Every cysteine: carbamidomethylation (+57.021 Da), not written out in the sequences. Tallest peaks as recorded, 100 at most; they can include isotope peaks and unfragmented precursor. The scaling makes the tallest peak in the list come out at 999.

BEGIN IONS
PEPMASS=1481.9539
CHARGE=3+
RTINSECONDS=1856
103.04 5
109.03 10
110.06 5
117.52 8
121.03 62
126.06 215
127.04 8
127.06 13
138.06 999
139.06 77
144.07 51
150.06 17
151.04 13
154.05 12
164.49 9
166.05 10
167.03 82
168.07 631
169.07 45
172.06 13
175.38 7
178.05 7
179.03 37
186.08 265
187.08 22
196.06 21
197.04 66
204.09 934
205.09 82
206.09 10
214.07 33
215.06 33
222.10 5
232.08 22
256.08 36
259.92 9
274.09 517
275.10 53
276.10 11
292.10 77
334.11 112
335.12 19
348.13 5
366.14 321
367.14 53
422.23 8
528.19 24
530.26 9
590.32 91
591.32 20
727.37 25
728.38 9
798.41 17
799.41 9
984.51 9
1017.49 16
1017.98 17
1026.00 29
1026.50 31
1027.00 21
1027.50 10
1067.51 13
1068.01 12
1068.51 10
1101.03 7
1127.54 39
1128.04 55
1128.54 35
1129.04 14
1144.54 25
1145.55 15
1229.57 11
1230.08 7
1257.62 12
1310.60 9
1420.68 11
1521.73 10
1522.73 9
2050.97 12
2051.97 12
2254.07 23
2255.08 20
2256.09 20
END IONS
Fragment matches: 590.32: y6, 727.37: y7, 798.41: y8, 1144.54: y11, 1257.62: y12, 1420.68: y13, 138.06: HexNAc fragment oxonium, 144.07: HexNAc fragment oxonium, 168.07: HexNAc-2H2O oxonium, 186.08: HexNAc-H2O oxonium, 204.09: HexNAc oxonium, 274.09: NeuAc-H2O oxonium, 292.10: NeuAc oxonium, 366.14: HexHexNAc oxonium, 528.19: Hex2HexNAc oxonium, 1026.00: Y0^2, 1127.54: Y1^2, 2050.97: Y0, 2254.07: Y1, 139.06: HexNAc fragment oxonium+i, 169.07: HexNAc-2H2O oxonium+i, 187.08: HexNAc-H2O oxonium+i, 205.09: HexNAc oxonium+i, 206.09: HexNAc oxonium+2i, 275.10: NeuAc-H2O oxonium+i, 276.10: NeuAc-H2O oxonium+2i, 367.14: HexHexNAc oxonium+i, 591.32: y6+i, 728.38: y7+i, 799.41: y8+i, 1026.50: Y0^2+i, 1027.00: Y0^2+2i, 1027.50: Y0^2+3i, 1128.04: Y1^2+i, 1128.54: Y1^2+2i, 1129.04: Y1^2+3i, 1145.55: y11+i, 2051.97: Y0+i, 2255.08: Y1+i, 2256.09: Y1+2i
First choice: SSLNQTYICSVAHPASSTK with an N-glycan of about 2393 Da, composition not settled - 0.90
Measured neutral mass: 4442.840 Da

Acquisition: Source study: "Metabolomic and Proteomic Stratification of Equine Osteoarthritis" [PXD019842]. Species: Equus caballus. Recorded for this sample: material: synovial fluid; extract: native (no depletion). The digest was prepared with trypsin. Instrument for these spectra: Q Exactive.